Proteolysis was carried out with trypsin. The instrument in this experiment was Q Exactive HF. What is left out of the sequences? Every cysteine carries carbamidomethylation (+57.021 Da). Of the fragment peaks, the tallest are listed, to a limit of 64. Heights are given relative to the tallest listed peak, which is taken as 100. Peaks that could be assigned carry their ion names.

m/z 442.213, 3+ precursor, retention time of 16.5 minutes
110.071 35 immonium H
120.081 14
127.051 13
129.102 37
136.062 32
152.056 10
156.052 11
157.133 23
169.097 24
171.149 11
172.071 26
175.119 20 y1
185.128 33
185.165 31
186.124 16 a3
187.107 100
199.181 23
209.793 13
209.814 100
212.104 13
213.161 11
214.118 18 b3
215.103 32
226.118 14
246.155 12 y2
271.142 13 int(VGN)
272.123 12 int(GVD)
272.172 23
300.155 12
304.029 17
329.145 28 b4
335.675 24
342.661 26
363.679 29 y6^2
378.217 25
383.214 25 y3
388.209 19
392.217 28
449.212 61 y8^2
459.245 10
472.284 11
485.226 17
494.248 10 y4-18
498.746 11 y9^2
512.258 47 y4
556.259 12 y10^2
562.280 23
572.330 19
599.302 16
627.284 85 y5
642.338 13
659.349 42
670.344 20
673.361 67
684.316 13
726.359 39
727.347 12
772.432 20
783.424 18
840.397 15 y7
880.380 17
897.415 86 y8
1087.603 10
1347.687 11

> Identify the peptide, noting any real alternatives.
GGVDVGNVDEHAR
Probability correct: 0.99

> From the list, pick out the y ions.
y1, y2, y3, y4, y5, y6, y7, y8, y9 and y10.

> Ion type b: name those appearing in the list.
b3 and b4.

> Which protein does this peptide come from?
ATP citrate synthase (TGME49_223840, S8GEP4), residues 167 to 179.